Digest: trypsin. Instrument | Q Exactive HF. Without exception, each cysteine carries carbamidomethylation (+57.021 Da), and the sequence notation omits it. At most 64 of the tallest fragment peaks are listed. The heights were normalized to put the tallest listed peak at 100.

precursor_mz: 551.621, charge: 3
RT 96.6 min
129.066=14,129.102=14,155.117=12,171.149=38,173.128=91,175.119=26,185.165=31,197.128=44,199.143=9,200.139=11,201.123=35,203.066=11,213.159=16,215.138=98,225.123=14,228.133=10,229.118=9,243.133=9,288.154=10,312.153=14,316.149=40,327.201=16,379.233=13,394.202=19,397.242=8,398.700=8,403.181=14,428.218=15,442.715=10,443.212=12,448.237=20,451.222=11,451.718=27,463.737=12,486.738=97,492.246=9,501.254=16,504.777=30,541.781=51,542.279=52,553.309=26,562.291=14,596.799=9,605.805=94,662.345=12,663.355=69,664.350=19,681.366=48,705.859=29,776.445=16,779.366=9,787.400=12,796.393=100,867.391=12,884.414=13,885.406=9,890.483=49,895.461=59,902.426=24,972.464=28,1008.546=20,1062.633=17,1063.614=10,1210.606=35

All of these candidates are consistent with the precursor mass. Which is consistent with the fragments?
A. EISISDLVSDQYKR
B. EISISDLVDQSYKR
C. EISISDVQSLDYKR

Answer: B
Matching the b and y ions to the spectrum gives 13 for A, 15 for B and 9 for C.

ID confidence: confident
Ions assigned:
| m/z | ion |
|---|---|
| 796.39 | y6 |
| 215.14 | a2 |
| 605.81 | y10 2+ |
| 173.13 | internal IS-CO |
| 663.36 | y5-H2O |
| 895.46 | y7 |
| 681.37 | y5 |
| 316.15 | internal ISD |
| 1210.61 | y10 |
| 201.12 | internal IS |
| 185.17 | internal LV-CO |
| 504.78 | y8 2+ |
| 705.86 | y12 2+ |
| 553.31 | y4 |
| 175.12 | y1 |
| 1008.55 | y8 |
| 448.24 | y7 2+ |
| 213.16 | internal LV |
| 562.29 | y9 2+ |
| 225.12 | b2-H2O |
| 312.15 | b3-H2O |
| 403.18 | internal SISD |
| 662.35 | y11 2+ |
| 443.21 | internal DLVD |
| 203.07 | internal SD |
| 288.15 | internal SIS |
| 596.80 | y10-H2O 2+ |
| 243.13 | b2 |
| 779.37 | y6-NH3 |
| 229.12 | internal DL |
| 398.70 | y6 2+ |